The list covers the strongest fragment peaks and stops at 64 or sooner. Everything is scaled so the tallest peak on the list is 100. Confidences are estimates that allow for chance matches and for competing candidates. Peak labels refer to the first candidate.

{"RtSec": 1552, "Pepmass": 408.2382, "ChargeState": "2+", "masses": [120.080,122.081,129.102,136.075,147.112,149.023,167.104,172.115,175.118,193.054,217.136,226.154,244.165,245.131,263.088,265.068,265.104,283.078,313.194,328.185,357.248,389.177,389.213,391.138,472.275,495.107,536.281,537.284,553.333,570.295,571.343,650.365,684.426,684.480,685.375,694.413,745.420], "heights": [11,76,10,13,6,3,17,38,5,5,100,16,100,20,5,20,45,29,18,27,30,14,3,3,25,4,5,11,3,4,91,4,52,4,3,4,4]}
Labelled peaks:
147.11	y1 +K
244.17	y2 +P
357.25	y3 +L
472.28	y4 +D
571.34	y5 +V
684.43	y6 +L
245.13	b2 +ML
129.10	y1-H2O
226.15	y2-H2O
553.33	y5-H2O
217.14	a2
328.19	internal LVD
Plausible peptides:
* MLVDLPK (99%)
Molecular formula: C37H66N8O10S
Calculated mass: 814.4623 Da
Precursor error: -0.5 ppm
Protein match: Eukaryotic peptide chain release factor subunit 1 (SS50377_14620, V6LP21)
Protein's organism: Spironucleus salmonicida
Observed mass: 814.462 Da

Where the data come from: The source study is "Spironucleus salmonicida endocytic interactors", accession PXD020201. The sample material stems from Spironucleus salmonicida. The sample: extract: native anti-HA co-immunoprecipitation eluate. Cleavage enzyme: trypsin. Analysis was carried out on Orbitrap Fusion Lumos.